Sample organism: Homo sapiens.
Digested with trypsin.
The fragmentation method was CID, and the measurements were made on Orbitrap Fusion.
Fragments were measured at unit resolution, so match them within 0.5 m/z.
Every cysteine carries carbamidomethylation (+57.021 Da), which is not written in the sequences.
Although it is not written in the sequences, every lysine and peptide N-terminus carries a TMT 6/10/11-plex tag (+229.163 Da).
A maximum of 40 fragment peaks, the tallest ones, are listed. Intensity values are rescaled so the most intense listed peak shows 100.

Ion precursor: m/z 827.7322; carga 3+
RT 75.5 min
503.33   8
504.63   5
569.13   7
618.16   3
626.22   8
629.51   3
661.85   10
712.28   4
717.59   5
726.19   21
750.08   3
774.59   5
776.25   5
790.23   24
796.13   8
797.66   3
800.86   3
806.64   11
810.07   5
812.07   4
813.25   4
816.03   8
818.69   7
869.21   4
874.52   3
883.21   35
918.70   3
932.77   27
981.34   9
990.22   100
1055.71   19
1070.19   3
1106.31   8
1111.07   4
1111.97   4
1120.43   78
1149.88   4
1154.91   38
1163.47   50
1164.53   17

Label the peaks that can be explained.
1070.19 y16(2+), 504.63 b4(2+), 569.13 b5(2+) +E, 661.85 b7(2+) +NA, 726.19 b8(2+) +E, 790.23 b9(2+) +Q, 818.69 b10(2+) +G, 883.21 b11(2+) +E, 932.77 b12(2+) +V, 1055.71 b14(2+) +DM, 1120.43 b15(2+) +E, 1163.47 b16(2+) +S, 1154.91 b16-H2O(2+), 503.33 y4 or b2, 981.34 b13-H2O(2+) or y15-H2O(2+), 990.22 y15(2+) or b13(2+)

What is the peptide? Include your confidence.
LCFKENAEQGEVDMESH
Conf.: secure

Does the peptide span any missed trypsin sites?
The missed-cleavage count is 1, with no cut after K4.